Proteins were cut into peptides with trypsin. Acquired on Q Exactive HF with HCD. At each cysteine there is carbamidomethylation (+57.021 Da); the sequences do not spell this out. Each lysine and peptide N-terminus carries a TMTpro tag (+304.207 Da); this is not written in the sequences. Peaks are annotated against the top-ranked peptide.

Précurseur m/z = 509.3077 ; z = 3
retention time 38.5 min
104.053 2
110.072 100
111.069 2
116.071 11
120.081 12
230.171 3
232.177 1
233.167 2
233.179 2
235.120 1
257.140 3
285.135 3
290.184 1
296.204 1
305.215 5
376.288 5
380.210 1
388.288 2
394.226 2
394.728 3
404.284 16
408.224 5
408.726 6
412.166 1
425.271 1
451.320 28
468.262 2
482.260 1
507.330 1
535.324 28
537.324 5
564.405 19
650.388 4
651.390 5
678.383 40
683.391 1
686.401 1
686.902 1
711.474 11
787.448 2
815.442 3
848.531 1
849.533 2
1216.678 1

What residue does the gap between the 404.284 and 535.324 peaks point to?
The gap is 131.040, which matches methionine (M), residue mass 131.040.

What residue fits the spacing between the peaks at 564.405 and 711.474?
The step is 147.069; phenylalanine (F) has residue mass 147.068 and matches it.

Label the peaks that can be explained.
y_1	451.320
y_2	564.405
y_3	711.474
y_4	848.531
b_1	404.284
b_2	535.324
b_3	678.383
b_4	815.442
b_4^2	408.224
a_1	376.288
a_2	507.330
a_3	650.388
a_4	787.448
HF-CO internal	257.140
HF internal	285.135
ME[Methyl]H internal	412.166
immonium M	104.053
immonium H	110.072
immonium F	120.081
tag ion	305.215

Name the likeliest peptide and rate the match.
VME[Methyl]HFIK, probable, 90%

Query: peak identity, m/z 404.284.
At m/z 404.284: b_1, corresponding to the first residue (V), charge 1+.

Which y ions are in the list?
y1, y2, y3 and y4.